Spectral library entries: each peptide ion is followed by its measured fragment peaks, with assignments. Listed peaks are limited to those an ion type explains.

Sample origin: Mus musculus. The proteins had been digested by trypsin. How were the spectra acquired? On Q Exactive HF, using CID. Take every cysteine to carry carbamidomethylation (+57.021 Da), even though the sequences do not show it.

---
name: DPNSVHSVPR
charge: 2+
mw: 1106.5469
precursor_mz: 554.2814
mz_array: [255.146, 272.170, 310.100, 327.130, 396.154, 448.243, 458.273, 488.258, 488.759, 495.214, 545.275, 595.329, 694.396, 719.311, 781.429, 818.380, 895.475, 992.526, 1107.559]
intensity_array: [11, 6, 14, 11, 8, 9, 29, 5, 5, 10, 6, 53, 27, 6, 18, 9, 20, 69, 100]
label: ["y2-NH3", "y2", "b3-NH3", "b3", "b4-H2O", "y8^2+", "y4", "y9-NH3^2+", "y9-NH3^2+ 13C", "b5-H2O", "parent-H2O^2+", "y5", "y6", "b7-H2O", "y7", "b8-H2O", "y8", "y9", "parent"]
Certainty: 99%

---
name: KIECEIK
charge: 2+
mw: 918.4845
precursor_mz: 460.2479
mz_array: [260.196, 290.081, 371.228, 401.109, 419.125, 514.235, 531.257, 532.207, 549.271, 642.290, 643.274, 660.301, 678.312, 745.388, 755.379, 773.386, 791.397, 919.489]
intensity_array: [30, 16, 11, 23, 22, 6, 6, 42, 34, 9, 20, 97, 76, 14, 7, 14, 100, 36]
label: ["y2", "internal-EC", "b3", "internal-ECE-H2O", "internal-ECE", "b4-NH3", "b4", "internal-IECE", "y4", "b5-H2O", "b5-NH3", "b5", "y5", "a6", "b6-H2O", "b6", "y6", "parent"]
Certainty: 99%